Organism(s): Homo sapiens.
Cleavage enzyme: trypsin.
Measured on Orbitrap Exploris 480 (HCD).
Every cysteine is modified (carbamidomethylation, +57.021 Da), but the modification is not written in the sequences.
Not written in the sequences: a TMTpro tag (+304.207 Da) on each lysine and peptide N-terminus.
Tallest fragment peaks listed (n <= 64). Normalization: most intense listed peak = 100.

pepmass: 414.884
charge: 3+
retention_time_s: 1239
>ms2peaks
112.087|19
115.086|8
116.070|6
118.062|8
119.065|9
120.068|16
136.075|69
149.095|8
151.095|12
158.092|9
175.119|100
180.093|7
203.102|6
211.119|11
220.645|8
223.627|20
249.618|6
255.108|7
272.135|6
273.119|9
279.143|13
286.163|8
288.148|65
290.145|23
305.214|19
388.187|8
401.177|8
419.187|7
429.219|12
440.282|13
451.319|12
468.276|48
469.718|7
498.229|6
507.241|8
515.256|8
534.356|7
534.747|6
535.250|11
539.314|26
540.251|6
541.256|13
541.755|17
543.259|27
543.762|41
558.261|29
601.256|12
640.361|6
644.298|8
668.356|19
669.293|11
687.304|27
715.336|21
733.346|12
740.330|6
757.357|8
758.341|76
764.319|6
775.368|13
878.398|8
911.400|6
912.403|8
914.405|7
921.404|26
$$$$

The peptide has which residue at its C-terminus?
That is arginine (R).

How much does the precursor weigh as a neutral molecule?
1241.630 Da, which is the difference m/z − 1.00728 multiplied by 3.

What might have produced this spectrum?
YAEERDR
Match confidence: almost certain

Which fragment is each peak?
- 175.12: y1
- 290.15: y2
- 223.63: y3 2+
- 288.15: y4 2+
- 775.37: y6
- 388.19: y6 2+
- 468.28: b1
- 539.31: b2
- 668.36: b3
- 158.09: y1-NH3
- 272.14: y2-H2O
- 273.12: y2-NH3
- 429.22: y3-NH3
- 558.26: y4-NH3
- 279.14: y4-H2O 2+
- 687.30: y5-NH3
- 757.36: y6-H2O
- 758.34: y6-NH3
- 440.28: a1
- 640.36: a3
- 401.18: int(ERD)
- 112.09: imm(R-NH3)
- 136.08: imm(Y)
- 305.21: whole tag

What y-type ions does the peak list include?
y1, y2, y3, y4 and y6.

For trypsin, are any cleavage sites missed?
1 in total, after R5.